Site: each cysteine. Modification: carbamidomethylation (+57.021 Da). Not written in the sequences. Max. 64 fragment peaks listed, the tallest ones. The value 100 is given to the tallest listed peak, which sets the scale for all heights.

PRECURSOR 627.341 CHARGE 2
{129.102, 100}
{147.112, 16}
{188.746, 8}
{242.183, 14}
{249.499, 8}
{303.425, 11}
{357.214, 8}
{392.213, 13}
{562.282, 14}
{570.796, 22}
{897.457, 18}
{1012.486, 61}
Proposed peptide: LKDYQTISGTK, firm, 99%
Formula: C55H92N14O19
Monoisotopic mass: 1252.6663 Da
Cleavages seen: 5 of 10
Protein match: serine-type D-Ala-D-Ala carboxypeptidase (BATR1942_09475, A0ABM5LY36)
Position in protein: 182-192
Measured neutral mass: 1252.667 Da
Annotation: 129.102 (y1-H2O) | 147.112 (y1) | 242.183 (b2) | 357.214 (b3) | 392.213 (y4) | 562.282 (y10-NH3^2) | 570.796 (y10^2) | 897.457 (y8) | 1012.486 (y9)

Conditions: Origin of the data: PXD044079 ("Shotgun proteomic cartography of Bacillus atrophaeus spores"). Species: Bacillus atrophaeus ATCC 9372. Sample conditions: strain: ATCC 9372; material: spores; extract: SDS-PAGE single band, trypsin digest. Digestion was done with trypsin. For these measurements the instrument was Q Exactive HF.